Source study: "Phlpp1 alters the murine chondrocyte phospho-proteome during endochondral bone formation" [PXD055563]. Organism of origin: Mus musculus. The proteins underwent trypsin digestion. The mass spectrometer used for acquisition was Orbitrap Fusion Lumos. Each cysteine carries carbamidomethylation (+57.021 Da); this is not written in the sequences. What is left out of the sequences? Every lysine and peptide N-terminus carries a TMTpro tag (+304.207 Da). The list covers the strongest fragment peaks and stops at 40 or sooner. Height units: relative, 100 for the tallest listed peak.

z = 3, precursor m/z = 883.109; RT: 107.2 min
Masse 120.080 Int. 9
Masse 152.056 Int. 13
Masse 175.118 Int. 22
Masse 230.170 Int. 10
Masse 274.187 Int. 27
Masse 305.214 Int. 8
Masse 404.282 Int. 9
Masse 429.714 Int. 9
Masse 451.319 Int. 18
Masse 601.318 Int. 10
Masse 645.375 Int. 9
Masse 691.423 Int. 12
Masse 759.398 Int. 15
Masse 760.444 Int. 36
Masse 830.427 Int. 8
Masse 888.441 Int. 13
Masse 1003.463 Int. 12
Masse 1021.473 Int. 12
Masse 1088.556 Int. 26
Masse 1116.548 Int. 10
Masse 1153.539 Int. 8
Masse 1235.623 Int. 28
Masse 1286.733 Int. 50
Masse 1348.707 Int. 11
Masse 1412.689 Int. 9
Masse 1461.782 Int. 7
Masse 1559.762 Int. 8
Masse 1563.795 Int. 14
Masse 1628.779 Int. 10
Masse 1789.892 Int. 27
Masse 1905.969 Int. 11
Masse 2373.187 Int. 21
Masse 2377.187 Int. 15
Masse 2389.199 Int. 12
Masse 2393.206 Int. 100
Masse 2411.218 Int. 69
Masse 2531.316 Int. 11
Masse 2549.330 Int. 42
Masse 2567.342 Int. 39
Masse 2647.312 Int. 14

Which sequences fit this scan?
- VMRS(ph)PESQLFSIEDIQEVR (99%)

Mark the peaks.
760.44 -> b4-H3PO4 | 1235.62 -> y10 | 274.19 -> y2 | 1789.89 -> y15 | 1088.56 -> y9 | 175.12 -> y1 | 759.40 -> y6 | 1563.80 -> y13 | 2647.31 -> p | 888.44 -> y7 | 691.42 -> b3 | 1348.71 -> y11 | 1905.97 -> b14-H3PO4 | 601.32 -> b8-H3PO4^2+ | 1628.78 -> b11-H2O | 1412.69 -> b9 | 404.28 -> b1 | 429.71 -> b4^2+ | 120.08 -> immonium F | 1559.76 -> b10 | 305.21 -> intact tag | 1153.54 -> b7-H2O | 1461.78 -> b10-H3PO4

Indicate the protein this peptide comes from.
1-phosphatidylinositol 4,5-bisphosphate phosphodiesterase delta-1 (Plcd1, Q8R3B1), residues 58 to 76.